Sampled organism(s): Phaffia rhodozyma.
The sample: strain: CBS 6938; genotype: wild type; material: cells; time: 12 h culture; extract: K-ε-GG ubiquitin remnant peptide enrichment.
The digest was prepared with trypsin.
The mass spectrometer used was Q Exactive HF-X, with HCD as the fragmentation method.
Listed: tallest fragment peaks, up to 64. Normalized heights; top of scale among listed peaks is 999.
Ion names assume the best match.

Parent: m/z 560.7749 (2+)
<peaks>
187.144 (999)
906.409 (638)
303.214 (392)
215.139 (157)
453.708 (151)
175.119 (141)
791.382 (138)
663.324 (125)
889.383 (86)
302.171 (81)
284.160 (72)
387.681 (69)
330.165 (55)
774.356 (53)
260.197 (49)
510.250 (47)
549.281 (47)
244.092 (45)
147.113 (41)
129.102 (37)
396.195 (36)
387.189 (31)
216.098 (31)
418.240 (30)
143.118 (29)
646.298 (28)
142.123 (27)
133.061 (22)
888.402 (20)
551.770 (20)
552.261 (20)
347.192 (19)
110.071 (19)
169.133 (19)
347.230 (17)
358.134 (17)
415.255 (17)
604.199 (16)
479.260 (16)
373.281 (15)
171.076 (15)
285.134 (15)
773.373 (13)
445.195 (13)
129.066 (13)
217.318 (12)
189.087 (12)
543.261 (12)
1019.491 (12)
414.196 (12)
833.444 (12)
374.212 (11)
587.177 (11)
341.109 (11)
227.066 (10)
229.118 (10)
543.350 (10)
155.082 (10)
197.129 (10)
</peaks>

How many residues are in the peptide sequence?
The peptide is 9 residues long.

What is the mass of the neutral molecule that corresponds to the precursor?
That works out to 1119.535 Da: (m/z − 1.00728) × 2.

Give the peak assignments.
y1 +R at 175.119 | y2 +K at 303.214 | y3 +D at 418.240 | y4 +M at 549.281 | y5 +N at 663.324 | y6 +Q at 791.382 | y6^2 at 396.195 | y7 +D at 906.409 | y7^2 at 453.708 | y8 +I at 1019.491 | y8^2 at 510.250 | b2 +TI at 215.139 | b3 +D at 330.165 | y5-NH3 at 646.298 | y6-H2O at 773.373 | y6-NH3 at 774.356 | y6-H2O^2 at 387.189 | y6-NH3^2 at 387.681 | y7-H2O at 888.402 | y7-NH3 at 889.383 | y7-NH3^2 at 445.195 | b2-H2O at 197.129 | a2 at 187.144 | a3 at 302.171 | p-H2O^2 at 551.770 | p-NH3^2 at 552.261 | DQ-CO internal at 216.098 | ID internal at 229.118 | DQ internal at 244.092 | DQN internal at 358.134

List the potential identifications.
1. TIDQNMDKR 0.99

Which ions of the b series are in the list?
b2 and b3.

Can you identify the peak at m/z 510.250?
The peak at m/z 510.250 is assigned to y8^2, which represents the last 8 residues (IDQNMDKR), charge 2+.

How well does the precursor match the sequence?
The mass error is +0.9 ppm, as the calculated m/z is 560.7744.

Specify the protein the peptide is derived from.
Glutamate decarboxylase (A0A0F7SPA8), residues 466 to 474.